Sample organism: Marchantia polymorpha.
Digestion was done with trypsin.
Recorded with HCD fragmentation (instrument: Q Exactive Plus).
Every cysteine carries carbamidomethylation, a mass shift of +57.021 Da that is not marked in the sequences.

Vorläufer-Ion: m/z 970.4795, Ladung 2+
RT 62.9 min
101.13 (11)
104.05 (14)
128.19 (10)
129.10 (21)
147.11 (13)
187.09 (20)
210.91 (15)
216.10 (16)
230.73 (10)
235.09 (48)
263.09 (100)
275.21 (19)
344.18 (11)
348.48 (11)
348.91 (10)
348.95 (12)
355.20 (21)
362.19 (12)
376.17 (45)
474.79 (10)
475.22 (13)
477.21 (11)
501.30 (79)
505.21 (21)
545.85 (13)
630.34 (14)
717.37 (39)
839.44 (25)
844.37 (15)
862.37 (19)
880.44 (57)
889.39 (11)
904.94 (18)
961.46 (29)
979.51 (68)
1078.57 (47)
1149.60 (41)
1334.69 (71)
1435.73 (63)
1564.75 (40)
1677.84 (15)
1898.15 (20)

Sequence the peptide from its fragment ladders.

Taking the precursor at m/z 970.4795 with its charge of 2+, we get a neutral mass of 1938.944 Da.

The y-ion series, read from the C-terminus, with a start of 19.018 (water plus a proton):
y1 147.11: +128.09 = K
y2 275.21: +128.10 = K
y4 501.30: +226.09 = possibly E + P
y5 630.34: +129.04 = E
y6 717.37: +87.03 = S
y7 880.44: +163.07 = Y
y8 979.51: +99.07 = V
y9 1078.57: +99.06 = V
y10 1149.60: +71.03 = A
y12 1334.69: +185.09 = possibly A + N, or G + Q
y13 1435.73: +101.04 = T
y14 1564.75: +129.02 = E
y15 1677.84: +113.09 = L/I
Difference between MH+ and the last y ion: 262.11 = possibly D + F

Start at 1.007 (a proton) and follow the b series from the N-terminus:
b2 263.09: +262.08 = possibly D + F, or M + M
b3 376.17: +113.08 = L/I
b4 505.21: +129.04 = E
b 862.37: +357.16 = a gap of unknown composition

Reading, N- to C-terminus: <gap 262.08>LET<gap 185.09>AVVYSE<gap 226.09>KK (unresolved stretches are given as masses). Mass does not tell L from I, so L stands for either.

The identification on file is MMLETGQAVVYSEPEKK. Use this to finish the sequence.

The gap of 262.08 is MM, calculated 262.081.
The gap of 185.09 is GQ, calculated 185.080.
The gap of 226.09 is PE, calculated 226.095.
Its calculated mass is 1938.943 Da, and the precursor gives 1938.944.

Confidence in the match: 0.99
Fragment annotation:
imm M 104.05
y1-H2O 129.10
y1 147.11
a2 235.09
b2 263.09
y2 275.21
internal-LET 344.18
internal-PEK 355.20
b3 376.17
internal-MLET 475.22
y4 501.30
b4 505.21
y5 630.34
y6 717.37
y15^2 839.44
b8-H2O 844.37
b8 862.37
y7 880.44
y16^2 904.94
b9 961.46
y8 979.51
y9 1078.57
y10 1149.60
y12 1334.69
y13 1435.73
y14 1564.75
y15 1677.84